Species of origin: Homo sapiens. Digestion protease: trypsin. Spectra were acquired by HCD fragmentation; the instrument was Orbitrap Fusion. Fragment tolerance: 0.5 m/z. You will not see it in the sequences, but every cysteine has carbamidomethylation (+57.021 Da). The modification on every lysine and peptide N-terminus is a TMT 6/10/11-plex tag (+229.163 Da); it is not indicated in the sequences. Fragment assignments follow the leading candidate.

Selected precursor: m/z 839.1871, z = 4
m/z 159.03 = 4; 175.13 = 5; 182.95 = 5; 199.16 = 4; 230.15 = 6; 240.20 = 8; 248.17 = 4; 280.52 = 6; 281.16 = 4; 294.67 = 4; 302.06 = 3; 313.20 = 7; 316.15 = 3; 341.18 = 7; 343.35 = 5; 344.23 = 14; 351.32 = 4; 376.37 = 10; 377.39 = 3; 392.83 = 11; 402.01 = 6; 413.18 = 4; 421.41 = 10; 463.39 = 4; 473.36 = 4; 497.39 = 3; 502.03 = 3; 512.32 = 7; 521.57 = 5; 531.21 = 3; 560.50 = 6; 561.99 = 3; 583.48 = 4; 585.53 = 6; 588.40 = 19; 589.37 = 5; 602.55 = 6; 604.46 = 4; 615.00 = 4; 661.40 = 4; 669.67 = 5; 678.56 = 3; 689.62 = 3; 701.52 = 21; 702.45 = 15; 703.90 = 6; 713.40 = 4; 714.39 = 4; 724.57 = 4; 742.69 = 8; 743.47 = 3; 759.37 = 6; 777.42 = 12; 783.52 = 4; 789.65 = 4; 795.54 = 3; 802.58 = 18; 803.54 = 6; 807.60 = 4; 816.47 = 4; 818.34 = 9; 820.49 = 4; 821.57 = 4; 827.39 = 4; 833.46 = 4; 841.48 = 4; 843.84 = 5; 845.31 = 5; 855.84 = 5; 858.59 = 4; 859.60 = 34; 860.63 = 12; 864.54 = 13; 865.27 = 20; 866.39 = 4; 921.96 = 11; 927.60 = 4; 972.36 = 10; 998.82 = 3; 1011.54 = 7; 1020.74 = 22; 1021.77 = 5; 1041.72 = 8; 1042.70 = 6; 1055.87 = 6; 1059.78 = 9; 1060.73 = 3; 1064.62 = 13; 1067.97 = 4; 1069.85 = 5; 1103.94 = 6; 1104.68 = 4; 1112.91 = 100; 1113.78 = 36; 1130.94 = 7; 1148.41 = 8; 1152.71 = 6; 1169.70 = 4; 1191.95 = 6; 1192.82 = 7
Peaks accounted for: 175.13 -> y1 +R, 661.40 -> y5, 1169.70 -> y10, 742.69 -> y14++, 864.54 -> y16++ +PF, 972.36 -> y18++ +TN, 1020.74 -> y19++ +P, 1112.91 -> y21++ +PS, 1148.41 -> y22++ +A, 344.23 -> b1 +N, 588.40 -> b3 +PF, 701.52 -> b4 +L, 802.58 -> b5 +T, 1059.78 -> b8 +GLS, 1152.71 -> y10-NH3, 1041.72 -> b8-H2O, 859.60 -> b6 or y7, 589.37 -> b3 isotope, 803.54 -> b5 isotope, 1060.73 -> b8 isotope
Leading candidate: NPFLTGLSAPSPTNPFGAGEPGRPTLNQMR - almost certain
Chemical formula: C145[13C]4H234N41[15N]O44S; Monoisotopic mass: 3352.7189 Da; Precursor error: +0.1 ppm; Cleavages seen: 13 of 29; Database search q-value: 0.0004; Protein: Epsin-3 (EPN3, Q9H201); Protein positions: 524-553; Organism: Homo sapiens; Residues whose order the peaks leave open: P2-F3, G6-S8, P10-S11, T13-N14, P15-F16, G17-E20, P21-T25, L26-M29